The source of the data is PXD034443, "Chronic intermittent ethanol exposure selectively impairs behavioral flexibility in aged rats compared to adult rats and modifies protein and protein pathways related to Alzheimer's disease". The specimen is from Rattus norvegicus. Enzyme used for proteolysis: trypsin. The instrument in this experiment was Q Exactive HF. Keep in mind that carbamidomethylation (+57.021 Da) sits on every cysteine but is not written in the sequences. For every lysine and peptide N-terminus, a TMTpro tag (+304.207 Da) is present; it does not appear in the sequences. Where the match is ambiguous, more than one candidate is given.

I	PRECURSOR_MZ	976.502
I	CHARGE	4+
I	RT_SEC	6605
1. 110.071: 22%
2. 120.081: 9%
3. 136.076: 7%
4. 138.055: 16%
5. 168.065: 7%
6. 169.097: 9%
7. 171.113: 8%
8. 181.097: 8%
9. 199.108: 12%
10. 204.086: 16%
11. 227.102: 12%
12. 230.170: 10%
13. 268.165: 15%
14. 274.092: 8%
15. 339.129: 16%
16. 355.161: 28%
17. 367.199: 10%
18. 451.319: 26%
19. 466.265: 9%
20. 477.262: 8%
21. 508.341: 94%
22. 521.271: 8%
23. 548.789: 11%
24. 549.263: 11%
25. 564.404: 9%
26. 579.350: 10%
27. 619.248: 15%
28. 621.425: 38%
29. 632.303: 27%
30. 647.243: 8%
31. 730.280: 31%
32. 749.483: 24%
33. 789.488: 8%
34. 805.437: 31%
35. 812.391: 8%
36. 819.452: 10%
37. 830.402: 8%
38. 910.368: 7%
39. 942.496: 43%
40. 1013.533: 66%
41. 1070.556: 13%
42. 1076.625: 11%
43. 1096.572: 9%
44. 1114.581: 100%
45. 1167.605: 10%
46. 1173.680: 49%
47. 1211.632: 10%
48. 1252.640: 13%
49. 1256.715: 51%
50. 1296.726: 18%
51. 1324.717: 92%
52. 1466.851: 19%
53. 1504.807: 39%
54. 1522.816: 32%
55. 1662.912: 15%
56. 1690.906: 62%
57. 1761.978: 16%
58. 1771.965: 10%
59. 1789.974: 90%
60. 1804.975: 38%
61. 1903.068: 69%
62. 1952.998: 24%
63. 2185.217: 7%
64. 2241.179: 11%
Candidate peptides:
* GDLSQHATPLPTPAVLPGDS[+79.9663]PIT[+79.9663]PTPEQIGK (0.99)
Modified residues: phosphorylation on S20 and phosphorylation on T23
Formula: C155[13C]14H276N38[15N]4O58P2
Monoisotopic mass: 3901.9765 Da
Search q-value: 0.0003
Protein match: Target of myb1 homolog (Chicken), isoform CRA_a (Tom1, A6JY95)
Location: 189-219
Protein's organism: Rattus norvegicus
Observed mass: 3901.979 Da
Peak annotations: 110.071 -> imm. H, 169.097 -> int. PA, 171.113 -> int. AV, 181.097 -> int. TP-18, 199.108 -> int. TP, 227.102 -> int. PE, 268.165 -> int. PAV, 355.161 -> int. PEQ, 367.199 -> int. PTPA, 451.319 -> y1, 466.265 -> int. PTPAV, 477.262 -> b2, 508.341 -> y2, 548.789 -> b8-18^2, 579.350 -> int. PTPAVL, 621.425 -> y3, 647.243 -> int. PGDS[+79.9663]PI, 749.483 -> y4, 805.437 -> b5, 942.496 -> b6, 1013.533 -> b7, 1076.625 -> y7, 1096.572 -> b8-18, 1114.581 -> b8, 1173.680 -> y8, 1211.632 -> b9, 1256.715 -> y9-98, 1296.726 -> a10, 1324.717 -> b10, 1466.851 -> y11-98, 1504.807 -> b12-18, 1522.816 -> b12, 1662.912 -> a14, 1690.906 -> b14, 1761.978 -> a15, 1771.965 -> b15-18, 1789.974 -> b15, 1903.068 -> b16, 2241.179 -> b20-98